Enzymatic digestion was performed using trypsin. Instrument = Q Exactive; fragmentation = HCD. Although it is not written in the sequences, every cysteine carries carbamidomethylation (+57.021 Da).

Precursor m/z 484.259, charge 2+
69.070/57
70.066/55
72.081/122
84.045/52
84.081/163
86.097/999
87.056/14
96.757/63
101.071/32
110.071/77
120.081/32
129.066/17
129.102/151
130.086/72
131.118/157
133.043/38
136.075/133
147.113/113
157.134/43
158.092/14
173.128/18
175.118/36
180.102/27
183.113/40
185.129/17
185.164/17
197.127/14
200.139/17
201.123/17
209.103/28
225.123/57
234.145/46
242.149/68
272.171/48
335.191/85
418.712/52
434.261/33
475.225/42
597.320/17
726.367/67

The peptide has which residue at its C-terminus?
Residue: lysine (K).

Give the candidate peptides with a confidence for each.
IQEYVTSK [99%]

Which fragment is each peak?
Imm-V at 72.08, Imm-E-H2O at 84.05, Imm-K-NH3 at 84.08, Imm-L/I at 86.10, Imm-Q at 101.07, y1-H2O at 129.10, y1-NH3 at 130.09, Imm-Y at 136.08, y1 at 147.11, int(VT-CO) at 173.13, int(VT-H2O) at 183.11, int(VT) at 201.12, b2-NH3 at 225.12, y2 at 234.15, b2 at 242.15, y3 at 335.19, y7-H2O 2+ at 418.71, y4 at 434.26, y5 at 597.32, y6 at 726.37

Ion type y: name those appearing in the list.
y1, y2, y3, y4, y5 and y6.

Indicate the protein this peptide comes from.
Uncharacterized protein (TRIADDRAFT_58361, B3S1W3, Trichoplax adhaerens), residues 519 to 526.

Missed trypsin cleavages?
Missed sites: 0.